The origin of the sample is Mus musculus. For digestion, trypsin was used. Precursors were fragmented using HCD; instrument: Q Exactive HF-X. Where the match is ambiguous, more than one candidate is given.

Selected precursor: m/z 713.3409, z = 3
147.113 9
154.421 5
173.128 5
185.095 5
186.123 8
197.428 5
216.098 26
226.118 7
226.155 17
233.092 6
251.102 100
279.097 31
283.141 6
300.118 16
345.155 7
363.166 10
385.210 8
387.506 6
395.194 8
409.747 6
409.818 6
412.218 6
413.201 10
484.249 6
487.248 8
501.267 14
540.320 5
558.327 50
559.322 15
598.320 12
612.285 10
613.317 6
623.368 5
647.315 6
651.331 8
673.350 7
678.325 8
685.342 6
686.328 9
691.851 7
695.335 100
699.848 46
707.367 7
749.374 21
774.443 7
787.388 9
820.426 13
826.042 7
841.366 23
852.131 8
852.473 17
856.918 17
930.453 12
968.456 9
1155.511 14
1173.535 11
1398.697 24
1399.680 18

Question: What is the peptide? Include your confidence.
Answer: DYFSQVPKEEQNDPNTVK, probability 0.99

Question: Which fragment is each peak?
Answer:
147.113 → y1+
216.098 → internal SQ
226.155 → internal PK
251.102 → a2+
279.097 → b2+
345.155 → internal FSQ-H2O
363.166 → internal FSQ
412.218 → internal SQVP
540.320 → y5-H2O+
558.327 → y5+
612.285 → b10++
651.331 → y11++
673.350 → y6+
699.848 → y12++
749.374 → y13++
787.388 → y7+
856.918 → y15++
930.453 → y16++
1155.511 → y10-H2O+
1173.535 → y10+
1398.697 → y12+